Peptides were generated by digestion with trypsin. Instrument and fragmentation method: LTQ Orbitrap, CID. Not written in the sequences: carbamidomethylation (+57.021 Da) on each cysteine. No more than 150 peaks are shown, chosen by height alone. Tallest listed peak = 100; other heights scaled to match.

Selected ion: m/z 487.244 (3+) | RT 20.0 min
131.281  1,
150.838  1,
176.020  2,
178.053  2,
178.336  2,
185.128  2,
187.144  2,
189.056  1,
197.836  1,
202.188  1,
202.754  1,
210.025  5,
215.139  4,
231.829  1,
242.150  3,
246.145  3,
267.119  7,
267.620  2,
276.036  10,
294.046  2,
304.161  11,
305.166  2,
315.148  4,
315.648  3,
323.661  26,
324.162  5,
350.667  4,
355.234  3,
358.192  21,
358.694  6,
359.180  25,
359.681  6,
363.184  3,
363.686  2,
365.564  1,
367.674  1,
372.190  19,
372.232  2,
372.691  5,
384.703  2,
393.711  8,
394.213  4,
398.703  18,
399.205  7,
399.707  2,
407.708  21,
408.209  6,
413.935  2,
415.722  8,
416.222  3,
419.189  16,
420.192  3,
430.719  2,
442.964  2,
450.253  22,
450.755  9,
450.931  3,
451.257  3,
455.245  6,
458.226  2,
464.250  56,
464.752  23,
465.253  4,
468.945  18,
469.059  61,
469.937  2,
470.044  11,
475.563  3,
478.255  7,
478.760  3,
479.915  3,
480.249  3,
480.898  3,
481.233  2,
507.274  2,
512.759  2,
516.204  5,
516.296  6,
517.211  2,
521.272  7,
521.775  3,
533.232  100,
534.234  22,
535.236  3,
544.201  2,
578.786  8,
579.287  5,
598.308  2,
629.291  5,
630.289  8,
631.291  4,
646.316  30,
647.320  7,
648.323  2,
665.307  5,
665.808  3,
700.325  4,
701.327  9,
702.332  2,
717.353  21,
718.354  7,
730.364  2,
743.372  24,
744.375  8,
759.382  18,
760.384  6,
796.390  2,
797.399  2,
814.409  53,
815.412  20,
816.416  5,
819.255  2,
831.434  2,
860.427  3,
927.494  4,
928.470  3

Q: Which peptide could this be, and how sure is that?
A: TYHEVIAINDER (almost certain)

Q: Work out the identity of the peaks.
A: 304.161 is y2, 419.189 is y3, 533.232 is y4, 267.119 is y4(2+), 646.316 is y5, 323.661 is y5(2+), 717.353 is y6, 359.180 is y6(2+), 415.722 is y7(2+), 598.308 is y10(2+), 399.205 is y10(3+), 630.289 is b5, 743.372 is b6, 372.190 is b6(2+), 814.409 is b7, 407.708 is b7(2+), 927.494 is b8, 464.250 is b8(2+), 521.272 is b9(2+), 578.786 is b10(2+), 516.204 is y4-NH3, 629.291 is y5-NH3, 315.148 is y5-NH3(2+), 700.325 is y6-NH3, 350.667 is y6-NH3(2+), 363.184 is b6-H2O(2+), 398.703 is b7-H2O(2+), 455.245 is b8-H2O(2+), 512.759 is b9-NH3(2+), 730.364 is prec(2+), 185.128 is int(IA), 267.620 is y4(2+) isotope, 305.166 is y2 isotope, 315.648 is y5-NH3(2+) isotope, 324.162 is y5(2+) isotope, 359.681 is y6(2+) isotope, 363.686 is b6-H2O(2+) isotope, 372.691 is b6(2+) isotope, 408.209 is b7(2+) isotope, 416.222 is y7(2+) isotope, 420.192 is y3 isotope, 464.752 is b8(2+) isotope, 465.253 is b8(2+) 2nd isotope, 517.211 is y4-NH3 isotope, 521.775 is b9(2+) isotope, 534.234 is y4 isotope, 535.236 is y4 2nd isotope, 579.287 is b10(2+) isotope, 631.291 is b5 isotope, 647.320 is y5 isotope, 648.323 is y5 2nd isotope, 718.354 is y6 isotope, 744.375 is b6 isotope, 815.412 is b7 isotope, 816.416 is b7 2nd isotope